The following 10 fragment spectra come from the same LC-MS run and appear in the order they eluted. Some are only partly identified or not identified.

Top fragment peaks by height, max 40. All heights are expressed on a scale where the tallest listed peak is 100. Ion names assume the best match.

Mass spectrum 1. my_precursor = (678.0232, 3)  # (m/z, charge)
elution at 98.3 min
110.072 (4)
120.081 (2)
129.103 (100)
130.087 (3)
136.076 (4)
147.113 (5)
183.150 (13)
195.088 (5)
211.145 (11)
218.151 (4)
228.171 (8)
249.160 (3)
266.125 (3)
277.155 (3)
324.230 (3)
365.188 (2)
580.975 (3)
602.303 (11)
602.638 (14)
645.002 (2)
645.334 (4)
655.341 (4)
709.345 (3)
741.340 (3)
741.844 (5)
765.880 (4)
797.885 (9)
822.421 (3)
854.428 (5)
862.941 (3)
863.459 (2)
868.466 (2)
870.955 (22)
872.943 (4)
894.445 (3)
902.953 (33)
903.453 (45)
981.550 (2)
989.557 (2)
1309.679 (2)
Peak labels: 129.103: y1-H2O+, 130.087: y1-NH3+, 147.113: y1+, 211.145: b2-NH3+, 218.151: y2+, 228.171: b2+, 324.230: int. PLL, 365.188: y3+, 602.303: y15+++, 602.638: y15+++ iso1, 645.002: y16+++, 645.334: y16+++ iso1, 709.345: y12-CH4SO++, 741.340: y12++, 741.844: y12++ iso1, 765.880: y13-CH4SO++, 797.885: y13++, 854.428: y14++, 870.955: y15-CH4SO++, 894.445: y15-NH3++, 902.953: y15++, 903.453: y15++ iso1
Possible sequences: {"VKPLLQVSRQEEEMM(+15.99)AK": "75%", "VKPLLQVSRQEEEM(+15.99)MAK": "15%"}
Observed mass: 2031.048 Da

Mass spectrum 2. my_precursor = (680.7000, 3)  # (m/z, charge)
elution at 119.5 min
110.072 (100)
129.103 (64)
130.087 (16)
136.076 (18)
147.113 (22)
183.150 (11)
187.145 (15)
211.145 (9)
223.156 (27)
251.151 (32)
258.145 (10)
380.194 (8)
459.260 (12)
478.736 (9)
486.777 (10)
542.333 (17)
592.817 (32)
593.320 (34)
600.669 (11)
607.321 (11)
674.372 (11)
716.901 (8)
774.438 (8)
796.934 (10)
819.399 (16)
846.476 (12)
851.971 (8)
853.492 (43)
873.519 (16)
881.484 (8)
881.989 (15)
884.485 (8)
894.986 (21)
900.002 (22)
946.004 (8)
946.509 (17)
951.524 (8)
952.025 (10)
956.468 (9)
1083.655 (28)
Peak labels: 110.072: imm H, 129.103: y1-H2O+, 130.087: y1-NH3+, 147.113: y1+, 183.150: int. PI-CO, 211.145: int. PI, 223.156: a2+, 251.151: b2+, 258.145: y2-NH3+, 380.194: b3+, 478.736: b8++, 542.333: y9++, 607.321: b5+, 674.372: precursor-H2O+++, 716.901: y12++, 819.399: b7+, 873.519: y7+, 894.986: y15++, 951.524: y16++, 952.025: y16++ iso1, 956.468: b8+, 1083.655: y9+
Possible sequences: {"HLEINPDHPIVETLRQK selected as M+1": "90%"}
Matched intensity: 62% | Observed mass: 2039.078 Da (M+1 peak)

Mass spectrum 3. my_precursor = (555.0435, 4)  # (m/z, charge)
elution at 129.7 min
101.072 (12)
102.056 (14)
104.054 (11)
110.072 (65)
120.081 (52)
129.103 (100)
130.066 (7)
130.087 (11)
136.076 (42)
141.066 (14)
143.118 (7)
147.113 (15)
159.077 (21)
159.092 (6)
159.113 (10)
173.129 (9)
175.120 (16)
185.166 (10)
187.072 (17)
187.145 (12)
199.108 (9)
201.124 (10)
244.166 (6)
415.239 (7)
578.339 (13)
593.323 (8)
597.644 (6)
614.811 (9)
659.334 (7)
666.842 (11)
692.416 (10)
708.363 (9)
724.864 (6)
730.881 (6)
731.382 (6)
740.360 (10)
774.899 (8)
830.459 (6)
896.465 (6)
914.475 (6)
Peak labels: 101.072: imm Q, 102.056: imm E, 104.054: imm M, 110.072: imm H, 120.081: imm F, 129.103: y1-H2O+, 130.087: y1-NH3+, 147.113: y1+, 244.166: y2+, 578.339: y10++, 659.334: y17+++
Possible sequences: {"LKGEMM(+15.99)DLQHGSLFLRTPK": "30%", "LKGEM(+15.99)MDLQHGSLFLRTPK": "30%", "none of these": "40%"}
Observed mass: 2216.145 Da

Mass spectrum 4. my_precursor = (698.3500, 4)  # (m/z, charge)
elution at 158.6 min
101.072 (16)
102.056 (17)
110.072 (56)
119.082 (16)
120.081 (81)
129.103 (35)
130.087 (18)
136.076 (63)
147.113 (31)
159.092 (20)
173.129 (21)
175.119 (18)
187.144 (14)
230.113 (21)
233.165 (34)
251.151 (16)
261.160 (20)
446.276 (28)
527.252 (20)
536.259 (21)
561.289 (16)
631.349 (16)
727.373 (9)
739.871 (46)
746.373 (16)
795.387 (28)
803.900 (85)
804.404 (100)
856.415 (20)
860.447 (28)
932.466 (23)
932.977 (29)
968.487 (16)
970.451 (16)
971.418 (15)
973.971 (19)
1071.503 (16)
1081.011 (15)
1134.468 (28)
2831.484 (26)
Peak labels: 101.072: imm Q, 102.056: imm E, 120.081: imm F, 175.119: y1+, 446.276: y4+, 527.252: b9-H2O++, 536.259: b9++, 631.349: y6+, 727.373: b6+, 739.871: y13++, 746.373: y7+, 795.387: y14-NH3++, 803.900: y14++, 804.404: y14++ iso1, 856.415: b7+, 860.447: y15++, 970.451: b8+, 1071.503: b9+
Possible sequences: {"LQREEAENTLQSFRQDVDNASLAR": "90%"}
Matched intensity: 51% | Observed mass: 2789.371 Da

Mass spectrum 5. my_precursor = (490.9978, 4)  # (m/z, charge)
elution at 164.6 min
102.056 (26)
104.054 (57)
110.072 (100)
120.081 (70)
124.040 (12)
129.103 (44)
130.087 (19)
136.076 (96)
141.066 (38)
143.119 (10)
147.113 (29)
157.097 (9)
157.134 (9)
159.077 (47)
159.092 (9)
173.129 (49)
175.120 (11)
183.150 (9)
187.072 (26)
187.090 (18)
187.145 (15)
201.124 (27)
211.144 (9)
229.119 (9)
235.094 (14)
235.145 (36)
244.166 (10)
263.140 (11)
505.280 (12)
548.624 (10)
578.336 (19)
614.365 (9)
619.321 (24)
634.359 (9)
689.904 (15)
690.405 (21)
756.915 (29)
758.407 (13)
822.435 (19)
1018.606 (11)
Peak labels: 102.056: imm E, 104.054: imm M, 110.072: imm H, 120.081: imm F, 129.103: y1-H2O+, 130.087: y1-NH3+, 147.113: y1+, 159.077: a2+, 173.129: int. SL-CO, 187.072: b2+, 201.124: int. SL, 229.119: int. DL, 244.166: y2+, 548.624: y14+++, 578.336: y10++, 756.915: y13++, 822.435: y14++, 1018.606: y9+
Possible sequences: {"GEMMDLQ(+0.98)HGSLFLRTPK": "90%"}
Matched intensity: 59% | Observed mass: 1959.962 Da

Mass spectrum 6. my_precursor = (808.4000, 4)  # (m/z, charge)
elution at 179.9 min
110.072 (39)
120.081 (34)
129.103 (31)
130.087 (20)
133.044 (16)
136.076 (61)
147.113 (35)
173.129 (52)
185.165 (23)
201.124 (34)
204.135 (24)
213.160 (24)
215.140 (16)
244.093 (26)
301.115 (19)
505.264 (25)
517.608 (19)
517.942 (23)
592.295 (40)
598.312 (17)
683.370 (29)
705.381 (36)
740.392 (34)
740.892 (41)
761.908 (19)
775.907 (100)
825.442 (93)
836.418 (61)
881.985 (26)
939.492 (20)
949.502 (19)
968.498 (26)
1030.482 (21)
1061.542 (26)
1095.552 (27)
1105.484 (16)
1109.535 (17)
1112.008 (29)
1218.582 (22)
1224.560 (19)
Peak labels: 129.103: y1-H2O+, 130.087: y1-NH3+, 133.044: imm C(cam), 147.113: y1+, 185.165: int. VL-CO, 201.124: y2-NH3+, 213.160: int. VL, 244.093: int. DGA, 505.264: y5+, 517.608: b15+++, 517.942: b15+++ iso1, 592.295: y6+, 598.312: b11++, 683.370: b13++, 705.381: y7+, 740.392: b14++, 740.892: b14++ iso1, 775.907: b15++, 825.442: b16++, 836.418: y8+, 881.985: b17++, 939.492: b18++, 949.502: y9+, 1109.535: y10+, 1224.560: y11+
Possible sequences: {"KPRPTRAEGSDVANAVLDGADC(+57.02)IMLSGETAK selected as M+1": "90%"}
Matched intensity: 66% | Observed mass: 3229.571 Da (M+1 peak)

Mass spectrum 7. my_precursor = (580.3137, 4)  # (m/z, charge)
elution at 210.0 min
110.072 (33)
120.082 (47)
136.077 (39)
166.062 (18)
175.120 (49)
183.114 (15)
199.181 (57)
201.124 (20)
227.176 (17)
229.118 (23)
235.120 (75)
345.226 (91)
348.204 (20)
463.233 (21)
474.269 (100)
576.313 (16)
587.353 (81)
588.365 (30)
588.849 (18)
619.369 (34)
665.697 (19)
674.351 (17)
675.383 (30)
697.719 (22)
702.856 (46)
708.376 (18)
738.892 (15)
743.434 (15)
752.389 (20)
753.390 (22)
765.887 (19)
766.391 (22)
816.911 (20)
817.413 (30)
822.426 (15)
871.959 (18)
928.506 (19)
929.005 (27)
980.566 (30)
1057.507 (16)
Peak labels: 110.072: imm H, 175.120: y1+, 201.124: a2+, 229.118: b2+, 235.120: int. PH, 345.226: y3+, 348.204: int. PHL, 463.233: b4+, 474.269: y4+, 576.313: b5+, 587.353: y5+, 675.383: b6+, 708.376: y12++, 743.434: y7+, 765.887: y13++, 766.391: y13++ iso1, 816.911: b14++, 817.413: b14++ iso1, 822.426: y14++, 871.959: y15++, 928.506: y16++, 929.005: y16++ iso1
Possible sequences: {"LDPHLVLDQLRC(+57.02)N(+0.98)GVLEGIR": "85%", "LDPHLVLDQ(+0.98)LRC(+57.02)NGVLEGIR": "15%"}
Matched intensity: 61% | Observed mass: 2317.226 Da

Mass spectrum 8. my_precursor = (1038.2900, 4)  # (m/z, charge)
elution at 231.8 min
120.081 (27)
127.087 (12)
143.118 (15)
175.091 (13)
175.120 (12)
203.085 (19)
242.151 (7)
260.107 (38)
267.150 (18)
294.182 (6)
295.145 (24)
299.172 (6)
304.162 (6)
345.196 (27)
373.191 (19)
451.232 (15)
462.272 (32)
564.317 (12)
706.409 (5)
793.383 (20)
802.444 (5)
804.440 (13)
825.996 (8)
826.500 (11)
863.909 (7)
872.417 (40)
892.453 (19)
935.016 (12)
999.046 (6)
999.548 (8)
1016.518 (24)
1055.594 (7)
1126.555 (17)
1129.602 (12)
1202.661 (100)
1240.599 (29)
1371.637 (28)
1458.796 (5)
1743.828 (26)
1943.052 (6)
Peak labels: 120.081: imm F, 175.120: y1+, 260.107: int. AMG, 304.162: y2+, 373.191: int. AMGI, 451.232: y3+, 564.317: y4+, 793.383: y6+, 863.909: y15-NH3++, 872.417: y15++, 892.453: y7+, 1126.555: y9+, 1240.599: y10+, 1371.637: y11+, 1743.828: y15+
Possible sequences: {"YSIYVYKVLKQVHPDTGISSKAMGIMNSFVNDIFER": "90%"}
Matched intensity: 44% | Observed mass: 4149.131 Da

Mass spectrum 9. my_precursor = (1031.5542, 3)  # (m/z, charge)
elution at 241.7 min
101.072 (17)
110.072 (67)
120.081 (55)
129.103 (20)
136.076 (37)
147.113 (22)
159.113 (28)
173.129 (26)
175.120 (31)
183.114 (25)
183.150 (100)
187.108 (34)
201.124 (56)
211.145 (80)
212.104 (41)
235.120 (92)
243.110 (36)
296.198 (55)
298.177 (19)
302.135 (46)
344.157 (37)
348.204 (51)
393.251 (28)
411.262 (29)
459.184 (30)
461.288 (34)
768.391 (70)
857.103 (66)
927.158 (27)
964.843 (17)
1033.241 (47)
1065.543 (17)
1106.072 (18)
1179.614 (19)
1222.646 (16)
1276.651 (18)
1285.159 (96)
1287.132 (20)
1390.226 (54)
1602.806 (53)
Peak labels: 110.072: imm H, 120.081: imm F, 173.129: a2+, 183.114: b2-H2O+, 183.150: int. LP-CO, 201.124: b2+, 211.145: int. LP, 212.104: int. PN, 243.110: y2+, 296.198: b3-H2O+, 298.177: int. SLP, 344.157: y3+, 393.251: b4-H2O+, 411.262: b4+, 459.184: y4+, 768.391: y7+, 927.158: y25+++, 964.843: y26+++, 1106.072: y20++, 1179.614: y21++, 1276.651: y23-NH3++, 1285.159: y23++, 1390.226: y25++
Possible sequences: {"ISLPLPNFSSLNLRETNLDSLPLVDTHS": "90%"}
Matched intensity: 61% | Observed mass: 3091.641 Da

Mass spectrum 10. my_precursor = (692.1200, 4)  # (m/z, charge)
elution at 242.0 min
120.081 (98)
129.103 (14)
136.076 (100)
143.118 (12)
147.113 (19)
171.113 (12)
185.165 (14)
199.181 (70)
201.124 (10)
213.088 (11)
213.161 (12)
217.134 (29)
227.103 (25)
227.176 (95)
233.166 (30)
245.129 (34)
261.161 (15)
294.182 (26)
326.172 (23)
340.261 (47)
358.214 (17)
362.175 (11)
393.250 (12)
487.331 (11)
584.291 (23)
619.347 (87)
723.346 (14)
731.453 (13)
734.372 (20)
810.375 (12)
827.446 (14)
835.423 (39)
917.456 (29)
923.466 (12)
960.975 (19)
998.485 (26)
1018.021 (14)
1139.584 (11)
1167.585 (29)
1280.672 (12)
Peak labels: 120.081: imm F, 129.103: y1-H2O+, 136.076: imm Y, 147.113: y1+, 199.181: a2+, 201.124: int. LS, 213.088: int. DP, 217.134: int. FP-CO, 227.103: int. PE, 227.176: b2+, 233.166: int. LF-CO, 245.129: int. FP, 261.161: int. LF, 294.182: y2+, 326.172: int. PEV, 340.261: b3+, 358.214: int. LFP, 393.250: y3+, 487.331: b4+, 619.347: y5+, 723.346: int. PQRDPE, 731.453: b6+, 734.372: y6+, 835.423: y7+, 917.456: y15++, 960.975: y16++, 998.485: y8+, 1139.584: y19++
Possible sequences: {"LLLFPFLSPQRDPEIYTDPEVFK selected as M+1": "90%"}
Matched intensity: 84% | Observed mass: 2764.451 Da (M+1 peak)

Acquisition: The material is from Homo sapiens. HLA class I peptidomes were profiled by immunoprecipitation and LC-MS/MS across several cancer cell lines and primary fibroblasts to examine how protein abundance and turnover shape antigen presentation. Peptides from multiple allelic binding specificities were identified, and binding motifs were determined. Experimental condition: material: cells; extract: HLA class I bound peptides (immunoprecipitation); fraction: SCX fraction 3. The fragments were produced by HCD.